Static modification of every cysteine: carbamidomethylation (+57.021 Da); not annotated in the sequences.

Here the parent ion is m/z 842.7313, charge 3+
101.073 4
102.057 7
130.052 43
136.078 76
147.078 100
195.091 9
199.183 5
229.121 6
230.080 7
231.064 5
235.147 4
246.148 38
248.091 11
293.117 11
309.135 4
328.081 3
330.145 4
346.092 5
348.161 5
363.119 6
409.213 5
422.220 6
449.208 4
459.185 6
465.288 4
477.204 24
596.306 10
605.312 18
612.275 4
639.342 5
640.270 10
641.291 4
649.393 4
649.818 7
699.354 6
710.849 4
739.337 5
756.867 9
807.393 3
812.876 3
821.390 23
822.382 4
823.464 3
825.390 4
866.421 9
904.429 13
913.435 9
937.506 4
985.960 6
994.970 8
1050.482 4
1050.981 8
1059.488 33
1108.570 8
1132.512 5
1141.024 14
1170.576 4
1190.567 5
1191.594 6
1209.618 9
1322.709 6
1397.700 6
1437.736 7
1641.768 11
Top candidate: GHNLKVDYNEQVDEPSYEYVQ
Certainty: 0.99
Modified residues: none
Theoretical neutral mass: 2525.1347 Da
Mass error: +14.8 ppm
Share of listed intensity explained: 76%
Backbone bonds with an ion: 14 of 20
Protein's organism: Carnobacterium maltaromaticum
Measured neutral mass: 2525.172 Da
Marked peaks: 147.078 = y1; 136.078 = immonium Y; 130.052 = y1-NH3; 246.148 = y2; 1059.488 = b18++; 477.204 = internal EPSY; 821.390 = b14++; 1141.024 = b19++; 904.429 = b16-H2O++; 1641.768 = b14; 293.117 = internal YE; 640.270 = internal PSYEY; 913.435 = b16++; 756.867 = b13++; 195.091 = b2; 994.970 = b17++; 1050.981 = b18-NH3++; 649.818 = b11++; 102.057 = immonium E; 699.354 = b12++; 985.960 = b17-H2O++; 1397.700 = b12; 229.121 = y2-NH3; 422.220 = b4; 1190.567 = b20++; 739.337 = internal PSYEYV; 348.161 = internal PSY; 1132.512 = b19-NH3++; 409.213 = y3; 309.135 = b3; 1050.482 = b18-H2O++; 101.073 = immonium Q; 1170.576 = b10; 649.393 = b6; 812.876 = b14-NH3++

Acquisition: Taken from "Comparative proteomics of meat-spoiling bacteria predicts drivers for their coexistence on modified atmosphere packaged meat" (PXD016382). Protease: trypsin. The instrument in this experiment was Q Exactive HF-X; ions were fragmented by HCD.